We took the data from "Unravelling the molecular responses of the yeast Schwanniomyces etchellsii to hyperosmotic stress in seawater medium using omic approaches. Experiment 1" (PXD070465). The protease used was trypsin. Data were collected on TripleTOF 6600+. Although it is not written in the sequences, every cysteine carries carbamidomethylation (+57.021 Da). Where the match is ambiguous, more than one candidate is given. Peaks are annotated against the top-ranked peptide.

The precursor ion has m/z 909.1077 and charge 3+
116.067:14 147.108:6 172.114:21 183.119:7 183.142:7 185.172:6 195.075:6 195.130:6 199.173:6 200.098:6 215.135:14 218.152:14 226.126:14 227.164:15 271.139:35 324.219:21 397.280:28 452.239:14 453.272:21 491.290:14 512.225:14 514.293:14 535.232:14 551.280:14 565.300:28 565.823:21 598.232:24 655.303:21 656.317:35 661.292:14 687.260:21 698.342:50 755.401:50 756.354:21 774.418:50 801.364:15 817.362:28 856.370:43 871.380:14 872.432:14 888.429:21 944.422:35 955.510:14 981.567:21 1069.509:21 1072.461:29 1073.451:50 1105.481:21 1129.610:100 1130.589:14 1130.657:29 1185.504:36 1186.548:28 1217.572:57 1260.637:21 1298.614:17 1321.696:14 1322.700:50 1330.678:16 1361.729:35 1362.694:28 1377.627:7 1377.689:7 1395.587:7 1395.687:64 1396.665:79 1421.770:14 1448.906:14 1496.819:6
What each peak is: y2 (218.152) | y8 (856.370) | y10 (1072.461) | y11 (1185.504) | y12 (1298.614) | y13 (1395.687) | y13 2+ (698.342) | b9 (817.362) | b10 (888.429) | b13 (1217.572) | b14 (1330.678) | y13-H2O (1377.627) | b8-NH3 (687.260) | b10-NH3 (871.380) | int. EIIP (453.272)
Call: DGSSNTAALASEIIPLLESDSSDYAAK
Probability: 90%
Could also be: nothing close
Modifications: none
Calculated monoisotopic mass: 2724.2978 Da
Share of listed intensity explained: 27%
Cleavages seen: 9 of 26
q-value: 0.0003